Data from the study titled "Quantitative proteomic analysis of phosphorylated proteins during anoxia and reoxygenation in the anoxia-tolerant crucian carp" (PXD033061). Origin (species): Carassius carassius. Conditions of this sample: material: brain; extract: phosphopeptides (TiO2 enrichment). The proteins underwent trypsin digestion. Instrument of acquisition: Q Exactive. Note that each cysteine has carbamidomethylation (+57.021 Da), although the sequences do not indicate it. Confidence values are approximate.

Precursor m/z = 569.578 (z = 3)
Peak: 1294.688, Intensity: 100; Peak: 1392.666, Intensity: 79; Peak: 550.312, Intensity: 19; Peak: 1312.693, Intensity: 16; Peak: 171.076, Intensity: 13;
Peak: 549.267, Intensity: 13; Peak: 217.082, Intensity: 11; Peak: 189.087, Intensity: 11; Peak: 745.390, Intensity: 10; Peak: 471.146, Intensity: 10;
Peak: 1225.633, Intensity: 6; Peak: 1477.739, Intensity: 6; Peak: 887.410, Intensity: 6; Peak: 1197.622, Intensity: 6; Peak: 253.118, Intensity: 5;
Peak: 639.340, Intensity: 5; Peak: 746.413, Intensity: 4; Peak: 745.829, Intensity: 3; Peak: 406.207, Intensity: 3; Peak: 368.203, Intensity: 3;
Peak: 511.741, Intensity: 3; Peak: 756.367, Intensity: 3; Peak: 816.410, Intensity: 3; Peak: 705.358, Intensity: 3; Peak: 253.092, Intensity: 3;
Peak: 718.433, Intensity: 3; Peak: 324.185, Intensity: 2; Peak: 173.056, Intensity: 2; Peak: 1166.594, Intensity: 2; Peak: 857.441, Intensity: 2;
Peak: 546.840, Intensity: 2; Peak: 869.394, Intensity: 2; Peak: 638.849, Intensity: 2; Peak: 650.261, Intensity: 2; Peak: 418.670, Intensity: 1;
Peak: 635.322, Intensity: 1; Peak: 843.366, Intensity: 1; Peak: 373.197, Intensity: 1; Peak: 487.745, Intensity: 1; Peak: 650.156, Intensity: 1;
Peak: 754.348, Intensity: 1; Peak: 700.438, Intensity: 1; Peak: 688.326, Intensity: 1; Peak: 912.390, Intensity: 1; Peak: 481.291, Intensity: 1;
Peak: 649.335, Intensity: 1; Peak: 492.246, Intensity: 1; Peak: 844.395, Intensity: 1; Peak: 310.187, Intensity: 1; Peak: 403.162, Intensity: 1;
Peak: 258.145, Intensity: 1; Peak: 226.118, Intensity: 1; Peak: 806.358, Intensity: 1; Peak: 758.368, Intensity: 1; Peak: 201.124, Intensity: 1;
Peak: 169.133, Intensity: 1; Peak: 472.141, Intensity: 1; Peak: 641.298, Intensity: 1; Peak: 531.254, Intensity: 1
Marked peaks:
m/z 1392.666: y12-H3PO4
m/z 549.267: y5-H3PO4
m/z 217.082: b2
m/z 189.087: a2
m/z 745.390: y7-H3PO4
m/z 745.829: y12++
m/z 368.203: int. PNR
m/z 843.366: y7
m/z 373.197: y7-H3PO4++
m/z 754.348: y13-H3PO4++
m/z 912.390: y8-H3PO4
m/z 481.291: int. PNRL
m/z 492.246: y4-H3PO4
m/z 258.145: y2-H2O
Hits:
* TDPNRLS[Phospho]PVGS[Phospho]FEK | strong
PTMs: phosphorylation on S7 and phosphorylation on S11
Formula: C67H109N19O29P2
Matched intensity: 36%
Bond coverage: 2 of 13
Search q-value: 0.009
Residues whose order the peaks leave open: T1-D2, P3-S7, P8-K14